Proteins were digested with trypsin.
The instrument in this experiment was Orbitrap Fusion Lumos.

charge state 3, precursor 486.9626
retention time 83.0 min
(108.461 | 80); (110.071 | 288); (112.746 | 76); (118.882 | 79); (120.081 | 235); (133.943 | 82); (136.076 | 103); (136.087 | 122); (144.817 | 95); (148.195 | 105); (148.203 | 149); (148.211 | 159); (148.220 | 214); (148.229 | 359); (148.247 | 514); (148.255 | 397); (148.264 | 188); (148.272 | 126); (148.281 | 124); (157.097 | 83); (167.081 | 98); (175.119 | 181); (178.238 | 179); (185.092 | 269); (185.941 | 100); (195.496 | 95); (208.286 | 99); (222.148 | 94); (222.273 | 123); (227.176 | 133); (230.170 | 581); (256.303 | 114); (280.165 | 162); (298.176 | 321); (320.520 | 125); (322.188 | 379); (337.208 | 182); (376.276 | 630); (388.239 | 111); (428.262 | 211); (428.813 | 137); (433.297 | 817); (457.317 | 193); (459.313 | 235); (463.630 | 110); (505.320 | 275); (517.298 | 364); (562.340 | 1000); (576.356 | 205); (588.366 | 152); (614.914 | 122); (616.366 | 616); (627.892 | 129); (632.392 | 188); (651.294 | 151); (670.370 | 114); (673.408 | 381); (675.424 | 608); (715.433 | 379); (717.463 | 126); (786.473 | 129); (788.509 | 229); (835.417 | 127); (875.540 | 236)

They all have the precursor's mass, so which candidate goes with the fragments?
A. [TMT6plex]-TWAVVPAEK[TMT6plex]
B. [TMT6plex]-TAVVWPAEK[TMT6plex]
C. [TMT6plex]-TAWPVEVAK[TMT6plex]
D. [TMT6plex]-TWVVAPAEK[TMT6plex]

The answer is D, [TMT6plex]-TWVVAPAEK[TMT6plex]. How many b and y ions match? 7 for A, 6 for B, 2 for C and 9 for D.

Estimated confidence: 99%
Fragment annotation: 376.276 -> y1+; 616.366 -> b3+; 230.170 -> tag ion; 673.408 -> y4+; 715.433 -> b4+; 517.298 -> b2+; 505.320 -> y2+; 576.356 -> y3+; 337.208 -> y4++; 280.165 -> y3-NH3++; 588.366 -> a3+; 786.473 -> b5+